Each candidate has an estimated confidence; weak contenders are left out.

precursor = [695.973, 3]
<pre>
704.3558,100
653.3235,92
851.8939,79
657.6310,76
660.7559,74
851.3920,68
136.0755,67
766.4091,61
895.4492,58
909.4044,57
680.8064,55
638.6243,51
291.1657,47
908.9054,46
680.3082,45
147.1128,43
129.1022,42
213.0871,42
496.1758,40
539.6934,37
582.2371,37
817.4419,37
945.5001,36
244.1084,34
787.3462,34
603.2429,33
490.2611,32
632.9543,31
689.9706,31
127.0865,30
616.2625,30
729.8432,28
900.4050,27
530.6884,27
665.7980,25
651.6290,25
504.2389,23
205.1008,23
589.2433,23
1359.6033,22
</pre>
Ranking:
1. DGPDGWVPESIEIYAQGSK with a calcium ion in place of two protons (+37.947 Da) (unlocalised) (0.90)
Identified fragments:
129.1022,y1-H2O
136.0755,imm Y
147.1128,y1
291.1657,y3
490.2611,y5
638.6243,y17 3+
653.3235,y6
657.6310,y18 3+
680.3082,y12 2+
680.8064,y12 2+ iso1
689.9706,precursor-H2O 3+
729.8432,y13 2+
766.4091,y7
851.3920,y15 2+
851.8939,y15 2+ iso1
895.4492,y8
908.9054,y16 2+
909.4044,y16 2+ iso1
1359.6033,y12

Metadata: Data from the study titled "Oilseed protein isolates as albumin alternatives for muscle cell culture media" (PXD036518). Conditions of this sample: organism: Brassica napus; material: rapeseed protein isolate; extract: alkaline extraction, acid precipitation, soluble at pH 7.2, ultrafiltration 3 kDa. The peptides result from digestion with trypsin. The instrument was Orbitrap Exploris 480, and the fragmentation method was HCD.